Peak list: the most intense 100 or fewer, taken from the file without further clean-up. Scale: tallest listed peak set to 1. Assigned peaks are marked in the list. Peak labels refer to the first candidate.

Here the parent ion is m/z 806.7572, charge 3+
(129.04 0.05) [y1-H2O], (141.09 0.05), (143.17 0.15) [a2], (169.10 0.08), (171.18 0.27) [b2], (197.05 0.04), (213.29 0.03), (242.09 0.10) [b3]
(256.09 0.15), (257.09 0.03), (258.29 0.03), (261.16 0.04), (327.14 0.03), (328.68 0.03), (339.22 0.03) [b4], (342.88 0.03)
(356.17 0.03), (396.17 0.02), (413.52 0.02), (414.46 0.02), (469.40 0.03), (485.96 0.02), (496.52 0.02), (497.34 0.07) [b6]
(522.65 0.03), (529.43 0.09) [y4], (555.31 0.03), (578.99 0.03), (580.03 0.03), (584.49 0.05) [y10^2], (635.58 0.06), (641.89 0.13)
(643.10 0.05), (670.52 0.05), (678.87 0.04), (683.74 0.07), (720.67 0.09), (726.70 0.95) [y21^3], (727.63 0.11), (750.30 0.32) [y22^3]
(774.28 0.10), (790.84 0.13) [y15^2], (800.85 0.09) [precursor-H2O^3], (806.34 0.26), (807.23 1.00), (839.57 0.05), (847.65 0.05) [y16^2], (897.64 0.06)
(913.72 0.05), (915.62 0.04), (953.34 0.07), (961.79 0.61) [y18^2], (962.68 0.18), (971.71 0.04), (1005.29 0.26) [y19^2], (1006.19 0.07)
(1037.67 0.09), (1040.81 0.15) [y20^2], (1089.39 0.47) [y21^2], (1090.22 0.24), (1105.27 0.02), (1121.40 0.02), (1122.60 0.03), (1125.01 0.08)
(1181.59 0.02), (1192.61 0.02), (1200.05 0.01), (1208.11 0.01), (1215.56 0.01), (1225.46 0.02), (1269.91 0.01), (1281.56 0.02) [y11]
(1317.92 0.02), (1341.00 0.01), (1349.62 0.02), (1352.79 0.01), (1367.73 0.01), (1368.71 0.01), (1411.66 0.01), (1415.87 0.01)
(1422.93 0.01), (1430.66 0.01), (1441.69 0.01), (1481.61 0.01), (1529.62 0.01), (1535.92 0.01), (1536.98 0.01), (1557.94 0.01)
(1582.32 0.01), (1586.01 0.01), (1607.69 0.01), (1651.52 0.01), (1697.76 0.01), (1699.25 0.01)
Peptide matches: {"GIAPASPMLGNAGNPNKADIPERK": "confident"}
Mass error: +0.5 ppm
Share of listed intensity explained: 49%
Bonds covered: 10 of 23
Protein's organism: Mus musculus
Order taken from the database: G1-I2, P7-M8, G10-G13, P15-I20, P21-K24

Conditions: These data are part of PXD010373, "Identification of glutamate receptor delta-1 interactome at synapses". The sample material stems from Mus musculus. Conditions of this sample: strain: Swiss; material: brain synaptic membrane fraction; time: postnatal day 15; extract: immunoprecipitation, on-bead tryptic digest. Proteolysis was carried out with trypsin. Measured on Orbitrap Fusion Lumos (HCD). Expect fragment mass errors of up to 0.5 m/z.